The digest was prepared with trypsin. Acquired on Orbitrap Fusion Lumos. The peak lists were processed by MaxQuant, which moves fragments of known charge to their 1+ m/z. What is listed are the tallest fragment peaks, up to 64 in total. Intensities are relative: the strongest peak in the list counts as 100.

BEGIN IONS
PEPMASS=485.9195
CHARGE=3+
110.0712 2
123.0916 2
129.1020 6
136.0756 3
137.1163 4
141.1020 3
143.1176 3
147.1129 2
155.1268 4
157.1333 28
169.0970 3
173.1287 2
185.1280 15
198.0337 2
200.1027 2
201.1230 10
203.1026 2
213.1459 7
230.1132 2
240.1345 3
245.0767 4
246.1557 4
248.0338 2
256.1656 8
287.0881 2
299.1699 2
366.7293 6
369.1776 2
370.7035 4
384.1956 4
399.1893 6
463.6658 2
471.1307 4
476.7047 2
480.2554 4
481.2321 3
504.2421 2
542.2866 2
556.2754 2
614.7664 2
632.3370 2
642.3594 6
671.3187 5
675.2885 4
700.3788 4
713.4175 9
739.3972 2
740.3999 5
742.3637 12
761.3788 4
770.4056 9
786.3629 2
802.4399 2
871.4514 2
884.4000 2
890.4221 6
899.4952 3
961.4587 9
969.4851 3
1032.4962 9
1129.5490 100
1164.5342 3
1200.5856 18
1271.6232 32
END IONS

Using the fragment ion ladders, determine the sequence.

The precursor sits at m/z 485.9195 with charge 3+, so the neutral mass is 1454.737 Da.

The y series is read from the C-terminus and starts from water plus a proton (19.018):
y2 246.1557: +227.1379 = perhaps A + R, or L/I + N, or Q + V (order unknown)
y4 504.2421: +258.0864 = perhaps E + E
y5 632.3370: +128.0949 = K
y6 761.3788: +129.0418 = E
y7 890.4221: +129.0433 = E
y8 961.4587: +71.0366 = A
y9 1032.4962: +71.0375 = A
y10 1129.5490: +97.0528 = P
y11 1200.5856: +71.0366 = A
y12 1271.6232: +71.0376 = A
The whole peptide (MH+) lies 184.12 above the last y ion, matching perhaps A + L/I (order unknown)

We read the b series from the N-terminus, starting from a proton (1.007):
b2 185.1280: +184.1207 = perhaps A + L/I (order unknown)
b3 256.1656: +71.0376 = A

Result: (184.1207 Da)AAPAAEEK(258.0864 Da)(227.1379 Da), incomplete where a mass is shown.

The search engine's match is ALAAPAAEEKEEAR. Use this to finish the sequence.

184.1207 Da is AL, whose residues add up to 184.121.
258.0864 Da is EE, whose residues add up to 258.085.
227.1379 Da is AR, whose residues add up to 227.138.
Total: 1454.737 Da calculated, 1454.737 Da from the precursor.

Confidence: 0.99
Peak assignments:
141.1020: AP-28 internal
157.1333: a_2
169.0970: AP internal
185.1280: b_2
240.1345: AAP internal
246.1557: y_2
256.1656: b_3
369.1776: PAAE internal
481.2321: y_8(2+)
504.2421: y_4
556.2754: y_10-18(2+)
632.3370: y_5
761.3788: y_6
890.4221: y_7
961.4587: y_8
1032.4962: y_9
1129.5490: y_10
1200.5856: y_11
1271.6232: y_12